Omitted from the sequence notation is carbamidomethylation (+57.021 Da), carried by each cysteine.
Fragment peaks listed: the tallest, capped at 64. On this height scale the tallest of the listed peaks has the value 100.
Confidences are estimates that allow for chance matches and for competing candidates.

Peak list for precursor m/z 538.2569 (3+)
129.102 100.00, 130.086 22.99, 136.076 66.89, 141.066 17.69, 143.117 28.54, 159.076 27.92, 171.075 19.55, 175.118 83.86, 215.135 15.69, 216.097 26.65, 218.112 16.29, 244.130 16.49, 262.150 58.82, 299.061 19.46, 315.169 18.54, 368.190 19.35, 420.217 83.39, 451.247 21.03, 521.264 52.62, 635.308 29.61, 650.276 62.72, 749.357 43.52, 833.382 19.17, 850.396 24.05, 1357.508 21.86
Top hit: ADKDGYITNNTGTSR
Posterior probability: 0.99
Chemical formula: C65H105N21O27
Calculated monoisotopic mass: 1611.7489 Da
Precursor error: -0.0 ppm
Cleavages seen: 9 of 14
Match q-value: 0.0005
Neutral mass: 1611.749 Da
Ions assigned:
y1 175.118
y2 262.150
y4 420.217
y5 521.264
y6 635.308
y7 749.357
y8 850.396
b3 315.169
b6 650.276
a2 159.076
TN internal 216.097
DK internal 244.130
imm(Y) 136.076

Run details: Enzyme used for proteolysis: trypsin. Fragment spectra were generated by HCD and measured on Q Exactive.